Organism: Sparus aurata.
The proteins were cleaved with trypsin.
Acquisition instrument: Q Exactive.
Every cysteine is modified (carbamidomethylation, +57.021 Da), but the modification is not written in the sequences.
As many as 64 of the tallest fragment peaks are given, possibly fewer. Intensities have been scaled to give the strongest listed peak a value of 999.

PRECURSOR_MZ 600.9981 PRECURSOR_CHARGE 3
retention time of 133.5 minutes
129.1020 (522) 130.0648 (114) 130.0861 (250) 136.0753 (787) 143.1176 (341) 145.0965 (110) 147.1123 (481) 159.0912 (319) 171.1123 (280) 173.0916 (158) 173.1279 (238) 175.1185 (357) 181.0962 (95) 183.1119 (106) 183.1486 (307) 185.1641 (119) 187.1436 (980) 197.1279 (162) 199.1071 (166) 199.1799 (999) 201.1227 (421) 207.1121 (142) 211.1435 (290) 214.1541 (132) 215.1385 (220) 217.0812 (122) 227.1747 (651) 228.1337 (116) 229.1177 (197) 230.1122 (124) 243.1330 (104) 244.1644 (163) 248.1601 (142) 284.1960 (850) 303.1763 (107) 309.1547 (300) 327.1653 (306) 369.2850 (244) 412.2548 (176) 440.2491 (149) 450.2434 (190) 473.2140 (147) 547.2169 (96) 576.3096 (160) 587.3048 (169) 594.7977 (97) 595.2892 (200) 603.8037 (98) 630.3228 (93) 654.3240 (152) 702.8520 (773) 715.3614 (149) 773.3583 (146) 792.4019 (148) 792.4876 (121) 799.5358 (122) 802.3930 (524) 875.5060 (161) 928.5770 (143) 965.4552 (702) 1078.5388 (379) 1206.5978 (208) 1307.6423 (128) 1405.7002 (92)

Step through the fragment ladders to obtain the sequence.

The precursor ion at m/z 600.9981 carries charge 3+, so its neutral mass is 1799.972 Da.

y ions in order from the C-terminus, measured from water plus a proton (19.018):
y1 175.1185: +156.1007 = R
y2 303.1763: +128.0578 = Q
y3 450.2434: +147.0671 = F
y4 587.3048: +137.0614 = H
y5 715.3614: +128.0566 = Q
y6 802.3930: +87.0316 = S
y7 965.4552: +163.0622 = Y
y8 1078.5388: +113.0836 = L/I
y9 1206.5978: +128.0590 = Q
y10 1307.6423: +101.0445 = T
End of the y ladder to MH+: 493.34 = a gap (residues unknown)

b ladder as read from the N-terminus, with a proton (1.007) as the base:
b2 227.1747: +226.1674 = a gap consistent with L/I + L/I
b3 284.1960: +57.0213 = G

The complement of y 1307.6423 lies 210.15 from b 284.1960: perhaps L/I + P (order unknown)

Sequence with mass gaps: <gap 226.1674>G<gap 210.15>TQLYSQHFQR. Mass does not tell L from I, so L stands for either.

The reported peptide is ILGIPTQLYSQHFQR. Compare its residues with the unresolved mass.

Gap 226.1674 -> IL (226.168)
Gap 210.15 -> IP (210.137)
Total: 1799.968 Da calculated, 1799.972 Da from the precursor.

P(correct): 0.99
Assigned peaks:
- 136.0753: imm Y
- 143.1176: internal LG-CO
- 171.1123: internal LG
- 175.1185: y1
- 181.0962: internal PT-H2O
- 183.1486: internal IP-CO
- 199.1071: internal PT
- 199.1799: a2
- 211.1435: internal IP
- 227.1747: b2
- 230.1122: internal TQ
- 284.1960: b3
- 303.1763: y2
- 309.1547: internal PTQ-H2O
- 327.1653: internal PTQ
- 440.2491: internal IPTQ
- 450.2434: y3
- 587.3048: y4
- 594.7977: y9-H2O(2+)
- 595.2892: y9-NH3(2+)
- 603.8037: y9(2+)
- 654.3240: y10(2+)
- 702.8520: y11(2+)
- 715.3614: y5
- 802.3930: y6
- 965.4552: y7
- 1078.5388: y8
- 1206.5978: y9
- 1307.6423: y10